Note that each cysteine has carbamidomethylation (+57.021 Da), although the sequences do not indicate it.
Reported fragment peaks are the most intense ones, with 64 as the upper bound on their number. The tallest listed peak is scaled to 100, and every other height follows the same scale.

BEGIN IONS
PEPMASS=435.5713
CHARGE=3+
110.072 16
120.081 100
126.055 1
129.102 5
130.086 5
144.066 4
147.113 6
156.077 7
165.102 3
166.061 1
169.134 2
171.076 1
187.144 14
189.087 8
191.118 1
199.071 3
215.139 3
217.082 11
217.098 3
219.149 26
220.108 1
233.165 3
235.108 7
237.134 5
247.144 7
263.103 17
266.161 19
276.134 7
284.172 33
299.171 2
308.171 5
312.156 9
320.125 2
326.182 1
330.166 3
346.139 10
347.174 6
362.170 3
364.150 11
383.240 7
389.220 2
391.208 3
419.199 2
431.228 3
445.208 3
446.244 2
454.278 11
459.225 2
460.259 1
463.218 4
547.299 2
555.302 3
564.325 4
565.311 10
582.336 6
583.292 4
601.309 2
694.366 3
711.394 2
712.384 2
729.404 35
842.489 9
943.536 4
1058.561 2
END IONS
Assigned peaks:
110.07	immonium H
120.08	immonium F
129.10	y1-H2O+
130.09	y1-NH3+
147.11	y1+
187.14	int(TI-CO)
189.09	int(DT-CO)
199.07	int(DT-H2O)
215.14	int(TI)
217.08	int(DT)
219.15	a2+
235.11	int(FD-CO)
237.13	int(VH)
247.14	b2+
263.10	int(FD)
266.16	y2-H2O+
276.13	int(FQ)
284.17	y2+
299.17	int(QAV)
308.17	int(AVH)
312.16	int(DTI-H2O)
330.17	int(DTI)
346.14	int(FDT-H2O)
362.17	b3+
364.15	int(FDT)
383.24	y3+
389.22	int(IFQ)
445.21	b4-H2O+
454.28	y4+
460.26	int(IFQA)
463.22	b4+
565.31	y5-NH3+
582.34	y5+
712.38	y6-NH3+
729.40	y6+
842.49	y7+
943.54	y8+
1058.56	y9+
Candidate sequences:
1. VFDTIFQAVHK (99%)
Modified residues: none; Formula: C62H93N15O16; Calculated mass: 1303.6925 Da; Mass error: -0.3 ppm; Share of listed intensity explained: 86%; Bond coverage: 9 of 10; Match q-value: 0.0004; Residues the ladder does not order: V1-F2

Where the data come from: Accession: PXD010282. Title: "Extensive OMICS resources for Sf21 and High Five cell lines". Species in the dataset: Spodoptera frugiperda and Trichoplusia ni. Sample conditions: strain: Sf21; material: cells; extract: tryptic peptides, high pH reversed-phase prefractionated; method: MaxQuant Andromeda peak list, HCD FTMS. Digested with trypsin. Where isotope peaks gave a fragment's charge, it was converted to its singly charged m/z.